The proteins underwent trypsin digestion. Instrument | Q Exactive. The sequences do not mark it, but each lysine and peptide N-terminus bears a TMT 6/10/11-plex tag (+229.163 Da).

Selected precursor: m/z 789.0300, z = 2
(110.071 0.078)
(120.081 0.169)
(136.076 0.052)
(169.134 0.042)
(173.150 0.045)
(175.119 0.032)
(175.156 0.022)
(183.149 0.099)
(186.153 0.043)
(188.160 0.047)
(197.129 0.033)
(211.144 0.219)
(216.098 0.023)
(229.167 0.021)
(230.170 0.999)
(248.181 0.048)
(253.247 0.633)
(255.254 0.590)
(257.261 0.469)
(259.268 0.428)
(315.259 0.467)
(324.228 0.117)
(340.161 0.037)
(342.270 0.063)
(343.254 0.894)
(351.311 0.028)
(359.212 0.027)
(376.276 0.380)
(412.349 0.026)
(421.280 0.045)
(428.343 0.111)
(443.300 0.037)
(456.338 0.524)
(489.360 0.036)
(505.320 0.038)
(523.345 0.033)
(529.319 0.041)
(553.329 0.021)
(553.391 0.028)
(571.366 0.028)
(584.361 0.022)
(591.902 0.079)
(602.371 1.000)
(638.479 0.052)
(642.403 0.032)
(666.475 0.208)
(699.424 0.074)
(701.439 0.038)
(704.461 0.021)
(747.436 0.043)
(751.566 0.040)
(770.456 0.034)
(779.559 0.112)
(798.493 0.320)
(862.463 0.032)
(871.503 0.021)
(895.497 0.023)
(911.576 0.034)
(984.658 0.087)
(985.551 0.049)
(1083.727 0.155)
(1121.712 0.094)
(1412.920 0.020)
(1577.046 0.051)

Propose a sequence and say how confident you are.
IIPLLPVPEK - 99%

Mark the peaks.
169.134 int(PV-CO); 183.149 int(IP-CO); 197.129 int(PV); 211.144 int(IP); 230.170 cleaved tag; 315.259 a1; 324.228 int(IPL); 343.254 b1; 376.276 y1; 421.280 int(PLLP); 428.343 a2; 456.338 b2; 505.320 y2; 553.391 b3; 584.361 y3-H2O; 602.371 y3; 638.479 a4; 666.475 b4; 701.439 y4; 751.566 a5; 779.559 b5; 798.493 y5; 911.576 y6; 1121.712 y8; 1577.046 precursor
Probably mixed in: EIGLGATNIGSFINGQWK/3 at m/z 788.44, with 529.319 b3; 642.403 b4; 699.424 b5; 747.436 y4; 770.456 b6; 871.503 b7; 985.551 b8